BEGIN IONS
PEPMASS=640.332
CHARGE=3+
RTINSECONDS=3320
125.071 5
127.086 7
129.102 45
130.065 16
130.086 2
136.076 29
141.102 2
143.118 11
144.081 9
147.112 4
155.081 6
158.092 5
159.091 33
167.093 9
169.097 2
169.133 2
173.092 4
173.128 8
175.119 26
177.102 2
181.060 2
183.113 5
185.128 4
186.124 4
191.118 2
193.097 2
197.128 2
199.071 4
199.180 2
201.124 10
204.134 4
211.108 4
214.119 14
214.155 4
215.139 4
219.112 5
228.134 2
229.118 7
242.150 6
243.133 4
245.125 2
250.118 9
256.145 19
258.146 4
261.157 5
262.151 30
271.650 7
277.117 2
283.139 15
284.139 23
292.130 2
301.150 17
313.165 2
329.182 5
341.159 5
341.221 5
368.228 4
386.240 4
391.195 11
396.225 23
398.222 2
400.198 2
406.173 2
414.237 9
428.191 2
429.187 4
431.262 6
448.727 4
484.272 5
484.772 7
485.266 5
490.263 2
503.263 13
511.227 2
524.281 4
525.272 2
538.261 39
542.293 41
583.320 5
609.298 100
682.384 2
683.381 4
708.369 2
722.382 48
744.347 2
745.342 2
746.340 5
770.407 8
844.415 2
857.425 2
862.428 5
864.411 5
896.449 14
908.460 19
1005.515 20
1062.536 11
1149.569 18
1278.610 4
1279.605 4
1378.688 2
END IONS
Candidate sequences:
- (+57.02)-VGSIQVESGPWLAFESR, 70%
Neutral mass: 1917.974 Da
Assigned peaks: 609.30 (y5); 722.38 (y6); 129.10 (a1); 542.29 (b5); 538.26 (y4); 159.09 (Imm-W); 262.15 (y2); 175.12 (y1); 396.23 (b4-H2O); 284.14 (internal PW); 1005.52 (y8); 256.15 (internal PW-CO); 908.46 (y7); 1149.57 (y10); 301.15 (b3); 283.14 (b3-H2O); 896.45 (b9-H2O); 214.12 (b2); 503.26 (y8(2+)); 1062.54 (y9); 391.20 (y3); 201.12 (internal SI); 414.24 (b4); 770.41 (b7); 173.13 (internal SI-CO); 127.09 (internal GP-CO); 229.12 (internal VE); 242.15 (internal IQ); 155.08 (internal GP); 158.09 (y1-NH3); 341.16 (internal GPW); 183.11 (internal SI-H2O); 341.22 (internal IQV); 329.18 (internal SIQ); 219.11 (internal AF); 214.16 (internal IQ-CO); 1279.61 (y11 iso1); 258.15 (internal GSI); 1278.61 (y11); 524.28 (b5-H2O); 386.24 (a4); 186.12 (a2); 211.11 (internal VE-H2O); 185.13 (internal LA); 525.27 (b5-NH3); 277.12 (internal FE); 228.13 (internal QV); 428.19 (internal SGPW); 245.13 (y2-NH3); 191.12 (internal AF-CO)

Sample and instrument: Species of origin: Homo sapiens. Sample conditions: material: lens fiber cells; extract: urea-insoluble fraction; lens region: outer nucleus. Digestion protease: trypsin. Data were collected with HCD fragmentation on Q Exactive.